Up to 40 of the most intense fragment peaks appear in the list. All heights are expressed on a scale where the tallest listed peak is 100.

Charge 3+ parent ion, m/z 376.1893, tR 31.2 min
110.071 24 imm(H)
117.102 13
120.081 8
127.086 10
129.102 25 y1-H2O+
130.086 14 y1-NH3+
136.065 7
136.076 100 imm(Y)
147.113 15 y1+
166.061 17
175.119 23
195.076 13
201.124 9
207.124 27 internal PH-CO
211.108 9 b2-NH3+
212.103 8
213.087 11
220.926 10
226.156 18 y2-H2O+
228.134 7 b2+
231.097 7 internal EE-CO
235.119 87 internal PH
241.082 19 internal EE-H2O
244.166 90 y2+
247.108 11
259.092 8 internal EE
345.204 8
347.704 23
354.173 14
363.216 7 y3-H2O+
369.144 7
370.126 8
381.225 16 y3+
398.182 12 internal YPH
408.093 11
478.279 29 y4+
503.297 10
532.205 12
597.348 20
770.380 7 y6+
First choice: VQEEYPHPK
Match confidence: very strong, 99%
Formula: C51H75N13O16
Mass error: +0.5 ppm
Share of listed intensity explained: 67%
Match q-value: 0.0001
From protein: Possible acyltransferase (Rv3814c, O07809)
Residues: 203-211
Organism: Mycobacterium tuberculosis
Precursor neutral mass: 1125.546 Da
Order taken from the database: V1-Q2, E4-Y5

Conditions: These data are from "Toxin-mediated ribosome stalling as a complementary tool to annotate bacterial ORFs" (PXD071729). Species sampled: Mycobacterium tuberculosis H37Rv. Protease for the digest: trypsin. Measured on Orbitrap Eclipse.